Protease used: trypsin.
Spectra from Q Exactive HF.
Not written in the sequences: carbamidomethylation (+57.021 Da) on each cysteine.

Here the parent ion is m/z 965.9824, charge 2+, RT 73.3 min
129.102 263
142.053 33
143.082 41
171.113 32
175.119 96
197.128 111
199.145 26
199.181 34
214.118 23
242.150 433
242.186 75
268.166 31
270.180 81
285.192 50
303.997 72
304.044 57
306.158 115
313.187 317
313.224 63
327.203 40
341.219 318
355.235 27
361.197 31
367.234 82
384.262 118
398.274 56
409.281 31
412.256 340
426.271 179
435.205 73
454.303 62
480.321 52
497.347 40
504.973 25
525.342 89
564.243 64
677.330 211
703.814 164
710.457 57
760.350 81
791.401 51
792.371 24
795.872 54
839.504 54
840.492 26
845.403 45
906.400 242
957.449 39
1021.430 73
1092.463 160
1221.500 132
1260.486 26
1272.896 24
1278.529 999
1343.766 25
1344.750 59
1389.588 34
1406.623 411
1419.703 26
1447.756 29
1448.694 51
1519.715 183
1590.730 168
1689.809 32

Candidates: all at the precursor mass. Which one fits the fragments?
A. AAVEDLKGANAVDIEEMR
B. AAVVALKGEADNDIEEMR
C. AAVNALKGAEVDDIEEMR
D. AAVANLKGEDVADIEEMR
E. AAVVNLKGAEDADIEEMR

It's B: AAVVALKGEADNDIEEMR. Count of matched b and y ions: 10 for A, 26 for B, 10 for C, 11 for D and 13 for E.

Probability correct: 99%
Ion assignments: [(143.08, "b2"), (171.11, "int AV"), (175.12, "y1"), (199.15, "int VV"), (242.15, "b3"), (242.19, "int LK"), (270.18, "int AVV"), (306.16, "y2"), (313.22, "a4"), (341.22, "b4"), (384.26, "a5"), (412.26, "b5"), (435.21, "y3"), (497.35, "a6"), (525.34, "b6"), (564.24, "y4"), (677.33, "y5"), (703.81, "y12^2+"), (710.46, "b8"), (760.35, "y13^2+"), (792.37, "y6"), (795.87, "y14^2+"), (839.50, "b9"), (845.40, "y15^2+"), (906.40, "y7"), (957.45, "precursor-17^2+"), (1021.43, "y8"), (1092.46, "y9"), (1221.50, "y10"), (1278.53, "y11"), (1389.59, "y12-17"), (1406.62, "y12"), (1519.72, "y13"), (1590.73, "y14"), (1689.81, "y15")]